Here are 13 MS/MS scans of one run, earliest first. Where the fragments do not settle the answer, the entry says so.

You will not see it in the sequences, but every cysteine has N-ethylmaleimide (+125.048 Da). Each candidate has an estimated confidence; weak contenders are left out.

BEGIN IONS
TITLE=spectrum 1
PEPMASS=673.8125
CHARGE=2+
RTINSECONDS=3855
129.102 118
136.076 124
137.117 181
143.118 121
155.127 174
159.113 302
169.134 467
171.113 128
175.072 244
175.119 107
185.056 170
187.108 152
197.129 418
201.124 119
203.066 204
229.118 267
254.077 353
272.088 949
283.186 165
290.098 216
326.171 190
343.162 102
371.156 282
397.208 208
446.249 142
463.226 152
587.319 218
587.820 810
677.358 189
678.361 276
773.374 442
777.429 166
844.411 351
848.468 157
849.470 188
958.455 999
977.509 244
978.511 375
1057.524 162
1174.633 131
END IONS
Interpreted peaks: 155.127 [y1 +K[Label:13C(6)15N(2)]], 283.186 [y3 +GA], 446.249 [y4 +Y], 773.374 [y6 +VC], 844.411 [y7 +A], 958.455 [y8 +N], 1057.524 [y9 +V], 203.066 [b2 +DS], 290.098 [b3 +S], 137.117 [y1-H2O], 185.056 [b2-H2O], 272.088 [b3-H2O], 371.156 [b4-H2O], 175.072 [a2], 143.118 [int. AV-CO], 159.113 [int. SV-CO], 171.113 [int. AV], 187.108 [int. SV], 136.076 [immonium Y]
Rank 1: DSSVNAVCYGAK[Label:13C(6)15N(2)]
Est. probability: 0.99

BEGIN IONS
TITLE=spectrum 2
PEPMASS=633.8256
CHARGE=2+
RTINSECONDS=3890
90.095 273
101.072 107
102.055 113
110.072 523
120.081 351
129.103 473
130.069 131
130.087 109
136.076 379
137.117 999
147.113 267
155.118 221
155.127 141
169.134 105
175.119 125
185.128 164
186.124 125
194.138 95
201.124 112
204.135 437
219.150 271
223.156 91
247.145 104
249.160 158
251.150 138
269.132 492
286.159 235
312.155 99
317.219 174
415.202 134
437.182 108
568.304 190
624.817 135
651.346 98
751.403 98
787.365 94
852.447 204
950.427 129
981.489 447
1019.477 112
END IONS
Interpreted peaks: 147.113 [y1 +K], 204.135 [y2 +G], 317.219 [y3 +L], 751.403 [y7], 852.447 [y8 +T], 981.489 [y9 +E], 286.159 [b2 +[Delta:H(2)C(2)]-MK], 415.202 [b3 +E], 787.365 [b7], 950.427 [b8 +Y], 129.103 [y1-H2O], 130.087 [y1-NH3], 186.124 [y2-H2O], 269.132 [b2-NH3], 130.069 [a1], 624.817 [prec-H2O^2+], 102.055 [immonium E], 136.076 [immonium Y]
Rank 1: [Delta:H(2)C(2)]-MKETAEAYLGK
Est. probability: 0.85
Alternatives: anything else, probability 0.15

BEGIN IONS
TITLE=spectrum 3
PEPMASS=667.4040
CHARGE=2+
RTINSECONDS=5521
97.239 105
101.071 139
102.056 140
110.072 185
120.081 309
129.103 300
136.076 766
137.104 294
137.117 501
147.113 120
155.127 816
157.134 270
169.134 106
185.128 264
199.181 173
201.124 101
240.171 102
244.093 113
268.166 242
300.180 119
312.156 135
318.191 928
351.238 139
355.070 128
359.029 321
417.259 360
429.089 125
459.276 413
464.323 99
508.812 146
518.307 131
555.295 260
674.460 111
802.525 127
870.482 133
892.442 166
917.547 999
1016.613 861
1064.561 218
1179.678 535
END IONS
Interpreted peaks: 155.127 [y1 +K[Label:13C(6)15N(2)]], 318.191 [y2 +Y], 417.259 [y3 +V], 870.482 [y7], 185.128 [b2 +AL], 351.238 [b3 +R[Label:13C(6)15N(4)]], 464.323 [b4 +L], 674.460 [b6 +PL], 802.525 [b7 +Q], 917.547 [b8 +D], 459.276 [b8^2+], 1016.613 [b9 +V], 508.812 [b9^2+], 1179.678 [b10 +Y], 137.117 [y1-H2O], 300.180 [y2-H2O], 157.134 [a2], 244.093 [int. QD], 101.071 [immonium Q], 136.076 [immonium Y]
Rank 1: ALR[Label:13C(6)15N(4)]LPLQDVYK[Label:13C(6)15N(2)]
Est. probability: 0.99

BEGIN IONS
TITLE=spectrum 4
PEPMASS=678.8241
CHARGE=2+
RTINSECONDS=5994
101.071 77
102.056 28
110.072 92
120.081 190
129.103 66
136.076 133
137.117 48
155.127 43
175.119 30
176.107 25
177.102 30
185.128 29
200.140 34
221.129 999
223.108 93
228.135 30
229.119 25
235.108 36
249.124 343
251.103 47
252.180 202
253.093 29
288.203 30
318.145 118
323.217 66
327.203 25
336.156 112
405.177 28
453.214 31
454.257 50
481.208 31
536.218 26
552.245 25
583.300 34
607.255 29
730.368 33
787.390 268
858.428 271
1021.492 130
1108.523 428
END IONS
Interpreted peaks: 155.127 [y1 +K[Label:13C(6)15N(2)]], 252.180 [y2 +P], 323.217 [y3 +A], 454.257 [y4 +M], 583.300 [y5 +E], 730.368 [y6 +F], 787.390 [y7 +G], 858.428 [y8 +A], 1021.492 [y9 +Y], 1108.523 [y10 +S], 249.124 [b2 +TF], 336.156 [b3 +S], 137.117 [y1-H2O], 318.145 [b3-H2O], 481.208 [b4-H2O], 552.245 [b5-H2O], 221.129 [a2], 223.108 [int. SY-CO], 235.108 [int. FS], 251.103 [int. SY], 405.177 [int. AGFE], 102.056 [immonium E], 120.081 [immonium F], 136.076 [immonium Y]
Rank 1: TFSYAGFEMAPK[Label:13C(6)15N(2)]
Est. probability: 0.99

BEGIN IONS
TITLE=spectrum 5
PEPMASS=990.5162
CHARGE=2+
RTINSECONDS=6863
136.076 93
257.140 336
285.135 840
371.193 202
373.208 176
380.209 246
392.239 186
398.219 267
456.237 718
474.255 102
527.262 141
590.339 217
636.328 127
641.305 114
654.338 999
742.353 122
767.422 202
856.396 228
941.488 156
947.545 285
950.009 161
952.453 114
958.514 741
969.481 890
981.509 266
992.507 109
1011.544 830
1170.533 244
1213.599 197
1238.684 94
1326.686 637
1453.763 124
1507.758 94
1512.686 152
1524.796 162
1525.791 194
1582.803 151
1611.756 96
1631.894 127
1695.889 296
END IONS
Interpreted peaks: 456.237 [y4], 654.338 [y6 +PT], 767.422 [y7 +L], 1011.544 [y9 +PF], 1453.763 [y13], 1582.803 [y14 +E], 1695.889 [y15 +I], 285.135 [b2 +HF], 398.219 [b3 +I], 527.262 [b4 +E], 641.305 [b5 +N], 742.353 [b6 +T], 856.396 [b7 +N], 969.481 [b8 +L], 1213.599 [b10 +PF], 1326.686 [b11 +L], 1524.796 [b13 +PT], 392.239 [y4-CH4SO], 590.339 [y6-CH4SO], 636.328 [y6-H2O], 947.545 [y9-CH4SO], 1631.894 [y15-CH4SO], 380.209 [b3-H2O], 952.453 [b8-NH3], 1507.758 [b13-NH3], 257.140 [a2], 941.488 [a8], 958.514 [prec-CH4SO^2+], 981.509 [prec-H2O^2+], 1525.791 [b13 isotope]
Rank 1: HFIENTNLPFLPTPM[Oxidation]GK[Label:13C(6)15N(2)]
Est. probability: 0.99

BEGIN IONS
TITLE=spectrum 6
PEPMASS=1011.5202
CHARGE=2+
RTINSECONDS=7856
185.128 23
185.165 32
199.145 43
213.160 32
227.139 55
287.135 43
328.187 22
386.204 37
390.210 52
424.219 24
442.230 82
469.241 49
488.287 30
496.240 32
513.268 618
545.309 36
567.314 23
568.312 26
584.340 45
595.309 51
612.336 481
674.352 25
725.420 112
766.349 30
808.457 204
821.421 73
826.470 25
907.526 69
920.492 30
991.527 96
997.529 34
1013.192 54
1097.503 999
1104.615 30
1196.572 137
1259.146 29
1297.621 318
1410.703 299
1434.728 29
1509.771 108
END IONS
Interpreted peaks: 390.210 [y3 +SQR], 766.349 [y6 +FND], 1097.503 [y9 +PAY], 1196.572 [y10 +V], 1297.621 [y11 +T], 1410.703 [y12 +I], 1509.771 [y13 +V], 227.139 [b2 +[Delta:H(2)C(2)]-TV], 328.187 [b3 +T], 442.230 [b4 +N], 513.268 [b5 +A], 612.336 [b6 +V], 725.420 [b7 +I], 826.470 [b8 +T], 424.219 [b4-H2O], 496.240 [b5-NH3], 595.309 [b6-NH3], 808.457 [b8-H2O], 907.526 [b9-H2O], 199.145 [a2], 584.340 [a6], 185.165 [int. VI-CO], 213.160 [int. VI], 287.135 [int. TNA], 386.204 [int. VTNA]
Rank 1: [Delta:H(2)C(2)]-TVTNAVITVPAYFNDSQR
Est. probability: 0.85
Alternatives: anything else, probability 0.15

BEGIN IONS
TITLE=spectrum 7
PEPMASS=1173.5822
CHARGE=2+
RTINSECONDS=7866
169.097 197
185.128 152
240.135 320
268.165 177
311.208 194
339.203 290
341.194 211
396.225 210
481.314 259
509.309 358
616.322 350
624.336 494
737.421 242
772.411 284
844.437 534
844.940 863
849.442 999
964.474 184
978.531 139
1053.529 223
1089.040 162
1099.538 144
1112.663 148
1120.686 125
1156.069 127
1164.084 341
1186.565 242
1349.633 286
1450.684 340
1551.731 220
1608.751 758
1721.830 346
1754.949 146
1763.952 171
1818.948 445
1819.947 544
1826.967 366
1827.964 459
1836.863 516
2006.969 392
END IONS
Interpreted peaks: 341.194 [y3 +HGK], 616.322 [y5 +FQ], 772.411 [y7 +GV], 1099.538 [y9 +CV], 1186.565 [y10 +S], 1349.633 [y11 +Y], 1450.684 [y12 +T], 1551.731 [y13 +T], 1608.751 [y14 +G], 1721.830 [y15 +L], 1836.863 [y16 +D], 2006.969 [y18 +GI], 1053.529 [y19^2+ +V], 1089.040 [y20^2+ +A], 169.097 [b2 +AP], 240.135 [b3 +A], 339.203 [b4 +V], 396.225 [b5 +G], 509.309 [b6 +I], 624.336 [b7 +D], 737.421 [b8 +L], 978.531 [b11-H2O], 311.208 [a4], 481.314 [a6], 1164.084 [prec-H2O^2+], 268.165 [int. PAV]
Rank 1: APAVGIDLGTTYSCVGVFQHGK via the M+1 peak
Est. probability: 0.90

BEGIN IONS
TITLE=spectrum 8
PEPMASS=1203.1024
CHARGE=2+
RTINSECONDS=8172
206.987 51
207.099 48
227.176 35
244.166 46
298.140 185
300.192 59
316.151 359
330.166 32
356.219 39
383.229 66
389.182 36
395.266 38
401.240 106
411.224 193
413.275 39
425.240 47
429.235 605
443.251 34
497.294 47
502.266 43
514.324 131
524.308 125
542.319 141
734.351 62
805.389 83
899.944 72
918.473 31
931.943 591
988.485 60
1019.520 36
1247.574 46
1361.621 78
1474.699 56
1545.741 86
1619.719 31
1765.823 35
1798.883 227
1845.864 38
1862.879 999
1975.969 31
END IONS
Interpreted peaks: 244.166 [y2 +PK], 734.351 [y6], 805.389 [y7 +A], 918.473 [y8 +I], 1019.520 [y9 +T], 1247.574 [y10 +C], 1361.621 [y11 +N], 1474.699 [y12 +L], 1545.741 [y13 +A], 1765.823 [y15 +GY], 1862.879 [y16 +P], 931.943 [y16^2+], 1975.969 [y17 +I], 988.485 [y17^2+], 316.151 [b3 +ESV], 429.235 [b4 +L], 542.319 [b5 +I], 1798.883 [y16-CH4SO], 1845.864 [y16-NH3], 899.944 [y16-CH4SO^2+], 298.140 [b3-H2O], 411.224 [b4-H2O], 524.308 [b5-H2O], 401.240 [a4], 514.324 [a5], 227.176 [int. LI], 300.192 [int. SVL], 389.182 [int. PGYA], 413.275 [int. SVLI], 502.266 [int. PGYAL]
Rank 1: ESVLIPGYALNCTIASQQM[Oxidation]PK via the M+1 peak
Est. probability: 0.99

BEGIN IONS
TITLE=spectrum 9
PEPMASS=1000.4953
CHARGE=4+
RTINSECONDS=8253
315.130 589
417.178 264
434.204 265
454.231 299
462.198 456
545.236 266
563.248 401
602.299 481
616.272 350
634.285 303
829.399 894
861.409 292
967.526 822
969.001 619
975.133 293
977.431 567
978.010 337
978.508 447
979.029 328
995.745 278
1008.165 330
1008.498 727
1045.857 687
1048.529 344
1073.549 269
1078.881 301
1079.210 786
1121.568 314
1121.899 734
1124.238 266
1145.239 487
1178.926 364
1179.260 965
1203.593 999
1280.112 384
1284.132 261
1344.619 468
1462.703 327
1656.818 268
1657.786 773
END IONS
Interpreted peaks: 1657.786 [y13], 829.399 [y13^2+], 1280.112 [y22^2+], 1462.703 [y25^2+ +LN[Deamidated]H], 1008.498 [y26^3+ +V], 1079.210 [y28^3+ +VI], 1121.899 [y29^3+ +Q], 1179.260 [y31^3+ +TA], 315.130 [b4], 462.198 [b5 +F], 563.248 [b6 +T], 634.285 [b7 +A], 861.409 [b9 +QV], 1073.549 [b11 +IV], 545.236 [b6-H2O], 616.272 [b7-H2O], 434.204 [a5], 995.745 [prec-NH3^4+]
Rank 1: GAADFTAQVIVLN[Deamidated]HPGQIANGYTPVLDCHTAHIACK via the M+2 peak
Est. probability: 0.65
Alternatives: GAADFTAQVIVLNHPGQIAN[Deamidated]GYTPVLDCHTAHIACK via the M+2 peak, probability 0.15; GAADFTAQVIVLNHPGQIANGYTPVLDCHTAHIACK via the M+3 peak, probability 0.10

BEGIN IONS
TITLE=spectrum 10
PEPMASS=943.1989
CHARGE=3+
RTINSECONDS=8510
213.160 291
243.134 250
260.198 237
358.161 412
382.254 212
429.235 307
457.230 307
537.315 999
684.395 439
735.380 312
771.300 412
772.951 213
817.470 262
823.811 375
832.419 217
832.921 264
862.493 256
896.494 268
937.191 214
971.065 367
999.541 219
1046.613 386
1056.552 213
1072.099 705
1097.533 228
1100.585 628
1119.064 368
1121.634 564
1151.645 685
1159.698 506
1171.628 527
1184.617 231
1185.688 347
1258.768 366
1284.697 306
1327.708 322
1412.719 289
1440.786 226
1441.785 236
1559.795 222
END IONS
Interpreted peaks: 260.198 [y2 +LK], 817.470 [y7], 1046.613 [y9 +TK], 1159.698 [y10 +I], 1258.768 [y11 +V], 971.065 [y18^2+], 1072.099 [y20^2+ +SD], 1121.634 [y21^2+ +V], 1185.688 [y22^2+ +K], 823.811 [y23^3+ +V], 243.134 [b2 +LE], 358.161 [b3 +D], 457.230 [b4 +V], 684.395 [b6 +KV], 999.541 [b9 +SDL], 1056.552 [b10 +G], 1184.617 [b11 +Q], 735.380 [b14^2+ +VGE], 429.235 [a4], 937.191 [prec-NH3^3+], 213.160 [int. VI]
Rank 1: LEDVKVSDLGQVGEVVITKDDTLLLK via the M+1 peak
Est. probability: 0.99

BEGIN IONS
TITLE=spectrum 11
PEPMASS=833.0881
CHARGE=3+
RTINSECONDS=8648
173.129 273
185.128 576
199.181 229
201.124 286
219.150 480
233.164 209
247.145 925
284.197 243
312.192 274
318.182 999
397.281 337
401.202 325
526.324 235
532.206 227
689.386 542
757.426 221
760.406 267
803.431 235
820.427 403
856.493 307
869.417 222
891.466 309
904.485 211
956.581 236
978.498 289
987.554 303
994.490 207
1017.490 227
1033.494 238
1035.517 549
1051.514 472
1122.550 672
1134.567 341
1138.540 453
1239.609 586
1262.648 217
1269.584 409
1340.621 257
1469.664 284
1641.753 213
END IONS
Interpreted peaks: 185.128 [y1 +R[Label:13C(6)15N(4)]], 284.197 [y2 +V], 397.281 [y3 +L], 526.324 [y4 +E], 689.386 [y5 +Y], 820.427 [y6 +M], 891.466 [y7 +A], 978.498 [y8 +S], 1035.517 [y9 +G], 1122.550 [y10 +S], 1269.584 [y11 +M[Oxidation]], 1340.621 [y12 +A], 1469.664 [y13 +E], 1641.753 [y15 +TA], 247.145 [b2 +VF], 318.182 [b3 +A], 757.426 [b8], 856.493 [b9 +V], 219.150 [a2], 173.129 [int. VT-CO], 201.124 [int. VT], 401.202 [int. VTAE]
Rank 1: VFAVSGPVVTAEAM[Oxidation]SGSAMYELVR[Label:13C(6)15N(4)]
Est. probability: 0.99

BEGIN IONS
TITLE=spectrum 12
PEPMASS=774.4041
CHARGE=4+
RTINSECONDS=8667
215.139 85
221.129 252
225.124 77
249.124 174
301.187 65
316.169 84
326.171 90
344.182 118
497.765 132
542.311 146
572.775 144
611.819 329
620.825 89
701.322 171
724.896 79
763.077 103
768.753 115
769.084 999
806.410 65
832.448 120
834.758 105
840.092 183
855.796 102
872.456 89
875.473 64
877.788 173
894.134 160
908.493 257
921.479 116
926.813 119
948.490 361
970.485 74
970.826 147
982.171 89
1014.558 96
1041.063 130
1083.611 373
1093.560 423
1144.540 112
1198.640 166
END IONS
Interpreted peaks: 701.322 [y6], 1144.540 [y10], 572.775 [y10^2+], 806.410 [y21^3+], 840.092 [y22^3+ +T], 877.788 [y23^3+ +L], 926.813 [y24^3+ +F], 970.485 [y25^3+ +M], 316.169 [b3 +LAM], 970.826 [y25^3+ isotope]
Rank 1: LAMFLTDSNNIKEVLLFPAM[Oxidation]KPEDANR via the M+1 peak
Est. probability: 0.80
Alternatives: anything else, probability 0.20

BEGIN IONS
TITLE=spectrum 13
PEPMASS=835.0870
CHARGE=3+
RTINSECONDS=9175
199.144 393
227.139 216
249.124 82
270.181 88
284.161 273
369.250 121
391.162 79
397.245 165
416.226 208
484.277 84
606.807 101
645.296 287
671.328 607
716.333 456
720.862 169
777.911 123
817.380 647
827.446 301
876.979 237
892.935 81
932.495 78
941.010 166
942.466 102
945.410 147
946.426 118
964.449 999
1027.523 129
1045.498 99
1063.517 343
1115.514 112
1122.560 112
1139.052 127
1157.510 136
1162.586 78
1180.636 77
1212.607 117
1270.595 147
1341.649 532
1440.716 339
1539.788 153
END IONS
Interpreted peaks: 416.226 [y4], 645.296 [y6 +ND], 716.333 [y7 +A], 817.380 [y8 +T], 964.449 [y9 +F], 1063.517 [y10 +V], 1162.586 [y11 +V], 1139.052 [y21^2+], 227.139 [b2 +[Delta:H(2)C(2)]-SL], 284.161 [b3 +G], 397.245 [b4 +I], 484.277 [b5 +S], 1212.607 [b11], 606.807 [b11^2+], 1341.649 [b12 +E], 671.328 [b12^2+], 1440.716 [b13 +V], 720.862 [b13^2+], 1539.788 [b14 +V], 1045.498 [y10-H2O], 199.144 [a2], 369.250 [a4], 249.124 [int. FT]
Rank 1: [Delta:H(2)C(2)]-SLGISPFHEFAEVVFTANDSGPR
Est. probability: 0.65
Alternatives: anything else, probability 0.35

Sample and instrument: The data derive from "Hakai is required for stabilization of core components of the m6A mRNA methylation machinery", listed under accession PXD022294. The biological material was derived from Drosophila melanogaster. S2R+ cells depleted by dsRNA over 6 days, MG132 for 6 h before RIPA lysis; SILAC heavy/light lysates mixed 1:1, in-gel trypsin digestion, C18 StageTips; LC-MS/MS on Q Exactive Plus, MaxQuant quantification. Conditions of this sample: strain: S2R+; material: cells; silac mix: Hakai knockdown (heavy) vs lacZ control knockdown (light), forward. The proteins had been digested by trypsin. Measured on Q Exactive Plus (HCD).